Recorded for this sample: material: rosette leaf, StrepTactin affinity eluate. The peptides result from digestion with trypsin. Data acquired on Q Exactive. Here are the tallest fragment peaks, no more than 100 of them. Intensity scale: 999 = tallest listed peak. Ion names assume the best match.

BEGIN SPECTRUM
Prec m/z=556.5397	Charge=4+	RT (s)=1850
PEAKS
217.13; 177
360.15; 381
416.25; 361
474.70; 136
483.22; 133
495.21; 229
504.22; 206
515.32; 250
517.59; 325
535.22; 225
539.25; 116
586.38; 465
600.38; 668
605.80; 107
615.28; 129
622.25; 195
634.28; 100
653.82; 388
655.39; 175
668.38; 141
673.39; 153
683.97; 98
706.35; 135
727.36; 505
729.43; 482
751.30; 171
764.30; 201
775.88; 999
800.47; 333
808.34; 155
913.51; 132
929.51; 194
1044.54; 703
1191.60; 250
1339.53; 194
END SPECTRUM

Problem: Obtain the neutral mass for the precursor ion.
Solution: Neutral mass = 4 × (m/z − 1.00728) = 2222.130 Da.

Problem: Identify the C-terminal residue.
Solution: Lysine, written K.

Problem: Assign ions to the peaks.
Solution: {"y13++": 775.88, "y9": 1044.54, "y5": 600.38, "y12++": 727.36, "y6": 729.43, "y11++": 653.82, "internal PFD": 360.15, "b4": 416.25, "y7": 800.47, "y13+++": 517.59, "b5": 515.32, "y10": 1191.60, "internal PFDFD": 622.25, "y8": 929.51, "b7-H2O": 655.39, "internal PFDFDE": 751.30, "b7": 673.39}

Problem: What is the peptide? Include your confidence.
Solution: {"KTSVVASPFDFDEAESLRPK": "secure, 99%"}

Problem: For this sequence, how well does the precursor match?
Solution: Expected m/z 556.5378; deviation +3.5 ppm.

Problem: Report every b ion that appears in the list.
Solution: b4, b5 and b7.

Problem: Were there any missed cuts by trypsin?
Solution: Cleavage did not occur after K1; the total is 1.

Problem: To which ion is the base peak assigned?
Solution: The ion y13++ gives the peak at m/z 775.88; it corresponds to the last 13 residues (PFDFDEAESLRPK), charge 2+.